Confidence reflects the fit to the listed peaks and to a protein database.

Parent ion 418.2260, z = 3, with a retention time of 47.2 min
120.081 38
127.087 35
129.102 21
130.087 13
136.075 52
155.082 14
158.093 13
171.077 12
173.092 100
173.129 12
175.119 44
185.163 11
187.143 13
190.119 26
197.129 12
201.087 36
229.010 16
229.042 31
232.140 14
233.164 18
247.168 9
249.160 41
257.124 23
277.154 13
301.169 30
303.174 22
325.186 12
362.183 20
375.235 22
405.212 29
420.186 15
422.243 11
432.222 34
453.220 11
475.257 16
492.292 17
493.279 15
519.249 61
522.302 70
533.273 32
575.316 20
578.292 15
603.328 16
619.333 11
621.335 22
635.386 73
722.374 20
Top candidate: ELHLQISEAGR
How sure: very strong
Modifications: none | Precursor mass error: -0.8 ppm | Share of listed intensity explained: 23% | Backbone bonds with an ion: 7 of 10 | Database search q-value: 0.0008 | Taxon: Homo sapiens | Neutral mass: 1251.656 Da
Fragment matches:
158.093  y1-17
175.119  y1
232.140  y2
303.174  y3
362.183  b3-18
432.222  y4
492.292  int LHLQ
493.279  b4
519.249  y5
603.328  b5-18
621.335  b5

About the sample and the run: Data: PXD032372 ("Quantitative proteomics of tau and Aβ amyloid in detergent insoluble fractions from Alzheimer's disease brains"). Organism of origin: Homo sapiens. Digest: trypsin. Acquired on Orbitrap Eclipse with HCD.